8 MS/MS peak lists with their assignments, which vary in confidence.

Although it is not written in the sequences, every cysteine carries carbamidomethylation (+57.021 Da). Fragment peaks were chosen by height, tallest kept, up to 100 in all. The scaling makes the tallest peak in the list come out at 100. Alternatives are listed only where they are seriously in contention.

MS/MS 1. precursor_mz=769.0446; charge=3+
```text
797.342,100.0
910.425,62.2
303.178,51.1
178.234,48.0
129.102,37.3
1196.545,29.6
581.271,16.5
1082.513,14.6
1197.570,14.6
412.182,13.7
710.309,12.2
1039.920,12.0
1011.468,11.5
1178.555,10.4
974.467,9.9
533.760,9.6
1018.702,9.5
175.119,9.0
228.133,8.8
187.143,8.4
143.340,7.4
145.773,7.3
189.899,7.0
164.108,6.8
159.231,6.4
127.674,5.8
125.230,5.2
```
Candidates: {"GGLPANELEQVNATLSEYDQR at M+1": "confident"}
Mods: none
Fragment assignments:
175.119  y1
228.133  b3
303.178  y2
412.182  internal PANE
581.271  y4
710.309  y5
797.342  y6
910.425  y7
1011.468  y8
1082.513  y9
1178.555  y10-18
1196.545  y10

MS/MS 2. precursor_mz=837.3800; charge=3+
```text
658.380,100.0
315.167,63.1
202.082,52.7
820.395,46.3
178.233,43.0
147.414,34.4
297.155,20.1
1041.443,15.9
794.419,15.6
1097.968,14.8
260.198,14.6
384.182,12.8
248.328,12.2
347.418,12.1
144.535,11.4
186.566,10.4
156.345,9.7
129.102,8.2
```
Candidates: {"NSLLNDTDASMDEDKSDPATELK at M+1": "tentative"}
Fragment assignments:
129.102  y1-18
202.082  b2
260.198  y2
297.155  b3-18
315.167  b3
658.380  y6
1041.443  y19(2+)

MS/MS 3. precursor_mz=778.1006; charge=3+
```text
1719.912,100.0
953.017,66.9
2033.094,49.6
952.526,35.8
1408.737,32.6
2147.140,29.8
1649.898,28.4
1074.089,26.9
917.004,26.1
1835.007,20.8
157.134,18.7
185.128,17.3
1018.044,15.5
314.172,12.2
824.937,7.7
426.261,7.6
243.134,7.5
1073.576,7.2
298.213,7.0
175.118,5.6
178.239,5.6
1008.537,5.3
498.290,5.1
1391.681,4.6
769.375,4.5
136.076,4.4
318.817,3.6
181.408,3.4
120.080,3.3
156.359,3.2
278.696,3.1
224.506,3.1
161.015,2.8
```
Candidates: {"AILEAIALQPHERDEIIATAR at M+2": "fairly confident"}
Mods: none
Fragment assignments:
157.134  a2
175.118  y1
185.128  b2
243.134  internal LE
298.213  b3
314.172  internal LEA
498.290  b5
824.937  y14(2+)
917.004  y16(2+)
952.526  y17(2+)
1008.537  y18-17(2+)
1073.576  y19(2+)
1719.912  y15
2033.094  y18

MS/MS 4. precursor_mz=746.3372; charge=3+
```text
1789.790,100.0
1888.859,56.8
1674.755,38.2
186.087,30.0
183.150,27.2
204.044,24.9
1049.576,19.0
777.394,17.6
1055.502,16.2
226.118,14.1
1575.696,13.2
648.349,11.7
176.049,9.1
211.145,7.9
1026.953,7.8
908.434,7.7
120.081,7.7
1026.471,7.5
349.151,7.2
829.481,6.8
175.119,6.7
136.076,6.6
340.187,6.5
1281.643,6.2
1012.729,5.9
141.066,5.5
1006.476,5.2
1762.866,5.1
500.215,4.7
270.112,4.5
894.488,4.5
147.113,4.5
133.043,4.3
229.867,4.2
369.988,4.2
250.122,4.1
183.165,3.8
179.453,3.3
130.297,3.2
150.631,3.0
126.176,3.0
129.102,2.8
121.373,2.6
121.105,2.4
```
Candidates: {"ANYVDVSGEPQFMETMQLR with a sodium ion in place of a proton (+21.982 Da); the site is not settled": "fairly confident"}
Fragment assignments:
120.081  imm(F)
136.076  imm(Y)
175.119  y1
186.087  b2
226.118  internal PQ
349.151  b3
648.349  y5
777.394  y6
908.434  y7
1026.471  y17(2+)
1055.502  y8
1575.696  y13
1674.755  y14
1789.790  y15
1888.859  y16

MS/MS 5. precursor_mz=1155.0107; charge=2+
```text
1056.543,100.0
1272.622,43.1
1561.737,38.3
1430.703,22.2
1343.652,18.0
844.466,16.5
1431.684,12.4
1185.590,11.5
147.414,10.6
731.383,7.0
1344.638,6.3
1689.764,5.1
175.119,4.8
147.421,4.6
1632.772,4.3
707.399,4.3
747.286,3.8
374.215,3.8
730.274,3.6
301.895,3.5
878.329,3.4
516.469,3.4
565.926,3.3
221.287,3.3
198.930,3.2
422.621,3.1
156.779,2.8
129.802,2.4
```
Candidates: {"DSQSGGSGAMSASEPDLTQQGAAR at M+1": "confident"}
Mods: none
Fragment assignments:
175.119  y1
374.215  y4
730.274  b9-17
731.383  y7
747.286  b9
844.466  y8
878.329  b10
1056.543  y10
1185.590  y11
1272.622  y12
1343.652  y13
1430.703  y14
1561.737  y15
1632.772  y16
1689.764  y17

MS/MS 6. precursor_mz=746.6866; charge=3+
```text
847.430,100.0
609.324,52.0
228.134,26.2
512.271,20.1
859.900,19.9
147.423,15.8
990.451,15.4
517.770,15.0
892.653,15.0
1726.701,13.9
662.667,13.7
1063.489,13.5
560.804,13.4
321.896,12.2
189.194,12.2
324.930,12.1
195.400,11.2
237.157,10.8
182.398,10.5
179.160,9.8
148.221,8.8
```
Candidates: {"LNYQPRDESASEPAEEVFR at M+1": "tentative"}
Fragment assignments:
228.134  b2
847.430  y7
859.900  y15(2+)
1063.489  y9

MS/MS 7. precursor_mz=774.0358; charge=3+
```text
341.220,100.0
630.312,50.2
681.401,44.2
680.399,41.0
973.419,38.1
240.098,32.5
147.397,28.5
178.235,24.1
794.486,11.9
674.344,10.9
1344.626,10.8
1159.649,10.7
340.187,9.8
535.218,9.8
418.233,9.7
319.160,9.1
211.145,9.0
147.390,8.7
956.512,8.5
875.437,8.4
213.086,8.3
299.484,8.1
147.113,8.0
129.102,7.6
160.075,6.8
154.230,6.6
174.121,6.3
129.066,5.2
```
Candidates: {"QM(ox)IALACAVGNTVNNDPDVGDK at M+2": "fairly confident"}
Mods: oxidation on M2
Fragment assignments:
129.102  y1-18
147.113  y1
319.160  y3
418.233  y4
630.312  y6
973.419  y9
1344.626  y13

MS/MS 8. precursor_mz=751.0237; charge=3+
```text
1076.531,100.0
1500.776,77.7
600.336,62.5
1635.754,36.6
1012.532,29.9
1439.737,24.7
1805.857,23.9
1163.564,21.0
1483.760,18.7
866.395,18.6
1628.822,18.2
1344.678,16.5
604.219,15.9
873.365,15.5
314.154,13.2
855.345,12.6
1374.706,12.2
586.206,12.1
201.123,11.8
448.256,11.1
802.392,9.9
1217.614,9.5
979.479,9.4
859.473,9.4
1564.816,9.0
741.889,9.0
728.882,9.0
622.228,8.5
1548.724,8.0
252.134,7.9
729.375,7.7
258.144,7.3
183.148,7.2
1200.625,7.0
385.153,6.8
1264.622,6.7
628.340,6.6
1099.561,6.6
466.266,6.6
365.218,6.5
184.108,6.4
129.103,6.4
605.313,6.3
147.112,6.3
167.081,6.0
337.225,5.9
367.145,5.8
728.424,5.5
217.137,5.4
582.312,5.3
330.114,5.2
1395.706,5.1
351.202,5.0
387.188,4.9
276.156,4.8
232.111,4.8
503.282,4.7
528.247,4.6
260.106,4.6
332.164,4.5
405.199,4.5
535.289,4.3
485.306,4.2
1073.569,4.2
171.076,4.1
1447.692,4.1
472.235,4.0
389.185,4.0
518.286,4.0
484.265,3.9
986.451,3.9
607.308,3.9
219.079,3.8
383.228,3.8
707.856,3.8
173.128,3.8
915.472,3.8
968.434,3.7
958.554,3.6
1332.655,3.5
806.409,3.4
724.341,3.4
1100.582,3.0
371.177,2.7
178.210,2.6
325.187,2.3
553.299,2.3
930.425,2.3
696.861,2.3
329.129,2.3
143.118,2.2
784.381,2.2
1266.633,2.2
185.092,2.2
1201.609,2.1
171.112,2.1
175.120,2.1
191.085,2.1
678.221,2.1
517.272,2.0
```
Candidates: {"QMSMGSPPGLTSPLNM(ox)SIEEK at M+1": "confident"}
Mods: oxidation on M16
Fragment assignments:
129.103  y1-18
147.112  y1
232.111  a2
252.134  internal PPG
258.144  y2-18
260.106  b2
276.156  y2
325.187  internal PLN
329.129  b3-18
330.114  b3-17
365.218  internal PPGL
387.188  y3-18
405.199  y3
466.266  internal PPGLT
518.286  y4
553.299  internal PPGLTS
604.219  b6-18
605.313  y5
622.228  b6
802.392  y7-64
806.409  y15-17(2+)
855.345  b9-18
866.395  y7
873.365  b9
968.434  b10-18
979.479  y8
986.451  b10
1012.532  y9-64
1076.531  y9
1099.561  y10-64
1163.564  y10
1264.622  y11
1564.816  y15-64
1628.822  y15

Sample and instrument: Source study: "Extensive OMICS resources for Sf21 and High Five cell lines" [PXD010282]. The study's record names Spodoptera frugiperda and Trichoplusia ni. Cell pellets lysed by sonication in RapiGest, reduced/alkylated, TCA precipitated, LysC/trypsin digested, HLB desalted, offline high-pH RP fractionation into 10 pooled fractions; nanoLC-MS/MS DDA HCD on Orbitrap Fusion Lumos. The peptides result from digestion with trypsin. The peak lists were processed by MaxQuant, which moves fragments of known charge to their 1+ m/z.